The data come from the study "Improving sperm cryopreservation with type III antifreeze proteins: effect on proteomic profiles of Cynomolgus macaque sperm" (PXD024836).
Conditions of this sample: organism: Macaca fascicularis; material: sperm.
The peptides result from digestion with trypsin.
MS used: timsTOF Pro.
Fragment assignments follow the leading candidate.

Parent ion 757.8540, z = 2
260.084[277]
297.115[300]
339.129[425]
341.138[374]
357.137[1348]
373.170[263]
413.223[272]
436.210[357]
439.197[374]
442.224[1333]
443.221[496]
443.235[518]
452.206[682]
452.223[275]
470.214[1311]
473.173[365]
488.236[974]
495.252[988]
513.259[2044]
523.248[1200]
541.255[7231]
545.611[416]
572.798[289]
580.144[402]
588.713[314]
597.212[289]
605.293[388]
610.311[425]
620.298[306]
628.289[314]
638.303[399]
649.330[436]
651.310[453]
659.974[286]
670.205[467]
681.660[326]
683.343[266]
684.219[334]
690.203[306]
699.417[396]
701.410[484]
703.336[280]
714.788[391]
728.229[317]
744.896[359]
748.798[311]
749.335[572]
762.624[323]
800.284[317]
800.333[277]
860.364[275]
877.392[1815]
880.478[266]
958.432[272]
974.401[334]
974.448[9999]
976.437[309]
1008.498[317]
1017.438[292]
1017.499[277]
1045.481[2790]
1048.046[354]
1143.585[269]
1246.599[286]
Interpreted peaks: 260.084 (int GDS), 339.129 (b4-H2O), 357.137 (b4), 373.170 (int GDSL), 439.197 (y7^2), 442.224 (a5), 452.206 (b5-H2O), 470.214 (b5), 513.259 (a6), 523.248 (y9^2), 541.255 (b6), 610.311 (a7), 620.298 (b7-H2O), 638.303 (b7), 651.310 (y5), 749.335 (prec-NH3^2), 860.364 (y7-NH3), 877.392 (y7), 974.448 (y8), 1045.481 (y9)
What it could be:
- PGDSLAPPEVDFDR (0.90)
Modifications: none
Molecular formula: C66H99N17O24
Monoisotopic mass: 1513.7049 Da
Bond coverage: 5 of 13
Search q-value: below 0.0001